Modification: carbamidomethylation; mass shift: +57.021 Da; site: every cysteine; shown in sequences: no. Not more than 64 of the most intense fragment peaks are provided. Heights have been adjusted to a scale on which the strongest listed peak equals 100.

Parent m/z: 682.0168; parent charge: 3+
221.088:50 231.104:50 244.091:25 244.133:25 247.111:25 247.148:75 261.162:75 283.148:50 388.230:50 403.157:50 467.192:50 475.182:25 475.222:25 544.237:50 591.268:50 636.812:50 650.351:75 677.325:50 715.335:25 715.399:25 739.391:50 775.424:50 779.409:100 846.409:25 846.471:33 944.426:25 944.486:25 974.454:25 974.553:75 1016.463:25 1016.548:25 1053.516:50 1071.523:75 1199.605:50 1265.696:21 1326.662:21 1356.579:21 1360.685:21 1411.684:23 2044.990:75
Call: FVKGELTAQQYEEFINK [high]
Modified residues: none | Formula: C94H142N22O29 | Theoretical neutral mass: 2043.0313 Da | Precursor mass error: -1.3 ppm | Bonds covered: 7 of 16 | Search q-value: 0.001 | Precursor neutral mass: 2043.029 Da | Order not fixed by the main ion series: F1-V2, K3-T7, Q10-Y11, F14-K17
What each peak is: 261.162 (y4^2) | 650.351 (y5) | 779.409 (y6) | 247.148 (b2) | 775.424 (b7) | 388.230 (b7^2) | 846.471 (b8) | 974.553 (b9) | 244.133 (y2-NH3) | 1053.516 (y8-NH3) | 591.268 (y9-NH3^2) | 677.325 (y11-NH3^2)

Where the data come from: Sample conditions: organism: Schwanniomyces etchellsii; strain: CECT 11406; material: yeast cells. The peptides come from proteins digested with trypsin. Data were collected on TripleTOF 6600+.